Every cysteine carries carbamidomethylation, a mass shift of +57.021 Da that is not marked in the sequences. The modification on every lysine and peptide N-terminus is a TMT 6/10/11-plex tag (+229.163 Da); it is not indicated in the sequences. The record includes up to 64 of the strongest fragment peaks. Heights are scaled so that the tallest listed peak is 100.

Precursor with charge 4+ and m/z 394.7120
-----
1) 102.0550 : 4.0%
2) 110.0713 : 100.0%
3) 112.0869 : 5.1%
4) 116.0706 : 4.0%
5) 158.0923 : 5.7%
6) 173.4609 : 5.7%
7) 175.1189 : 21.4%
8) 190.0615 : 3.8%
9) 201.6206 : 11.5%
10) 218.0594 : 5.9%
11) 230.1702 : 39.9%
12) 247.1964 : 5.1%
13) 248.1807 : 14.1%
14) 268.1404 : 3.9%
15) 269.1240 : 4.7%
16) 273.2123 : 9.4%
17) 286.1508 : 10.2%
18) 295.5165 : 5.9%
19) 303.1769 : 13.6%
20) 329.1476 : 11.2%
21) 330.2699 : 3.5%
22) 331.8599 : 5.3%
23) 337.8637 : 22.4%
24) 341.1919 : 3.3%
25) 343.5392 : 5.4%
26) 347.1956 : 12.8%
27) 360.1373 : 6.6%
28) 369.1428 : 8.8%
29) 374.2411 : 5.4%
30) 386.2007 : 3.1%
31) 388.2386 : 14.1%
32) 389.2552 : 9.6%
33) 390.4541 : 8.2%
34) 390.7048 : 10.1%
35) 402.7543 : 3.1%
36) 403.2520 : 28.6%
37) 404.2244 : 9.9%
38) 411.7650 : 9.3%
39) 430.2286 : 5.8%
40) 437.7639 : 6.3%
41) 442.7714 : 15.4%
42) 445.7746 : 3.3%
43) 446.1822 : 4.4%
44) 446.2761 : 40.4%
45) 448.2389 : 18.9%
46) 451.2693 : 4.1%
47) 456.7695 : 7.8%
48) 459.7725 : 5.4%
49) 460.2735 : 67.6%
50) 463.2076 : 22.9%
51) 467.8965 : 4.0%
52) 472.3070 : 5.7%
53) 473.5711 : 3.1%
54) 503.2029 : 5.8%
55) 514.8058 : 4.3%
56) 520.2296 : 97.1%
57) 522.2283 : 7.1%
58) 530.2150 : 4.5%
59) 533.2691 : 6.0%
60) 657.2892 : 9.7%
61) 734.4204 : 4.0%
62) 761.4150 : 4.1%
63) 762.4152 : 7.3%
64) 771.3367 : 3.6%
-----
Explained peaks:
  175.1189 y1 +R
  303.1769 y2 +Q
  463.2076 y3 +C
  520.2296 y4 +G
  657.2892 y5 +H
  329.1476 y5++
  771.3367 y6 +N
  448.2389 b1 +W[Dioxidation]
  403.2520 b2++ +K
  460.2735 b3++ +N
  158.0923 y1-NH3
  286.1508 y2-NH3
  446.1822 y3-NH3
  503.2029 y4-NH3
  451.2693 b3-H2O++
  390.4541 prec-NH3++++
  218.0594 internal GC
  472.3070 internal KN
  110.0713 Imm-H
  112.0869 Imm-R-NH3
  230.1702 intact tag
  390.7048 prec-NH3++++ 13C
Sequences that fit:
#1 W[Dioxidation]KNHGCQR: 0.90
Monoisotopic mass: 1574.8142 Da
Matched intensity: 61%
Bonds covered: 7 of 7
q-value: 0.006
From protein: Protein-glutamine gamma-glutamyltransferase 2 (TGM2, P21980)
Residues: 264-271
Organism: Homo sapiens

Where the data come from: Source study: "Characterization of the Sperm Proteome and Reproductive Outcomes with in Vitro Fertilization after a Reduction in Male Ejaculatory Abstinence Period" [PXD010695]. The sample was prepared from Homo sapiens. Experimental condition: material: sperm from semen; clinical group: normal. Proteolysis: trypsin. Instrument: Orbitrap Fusion (fragmentation by HCD).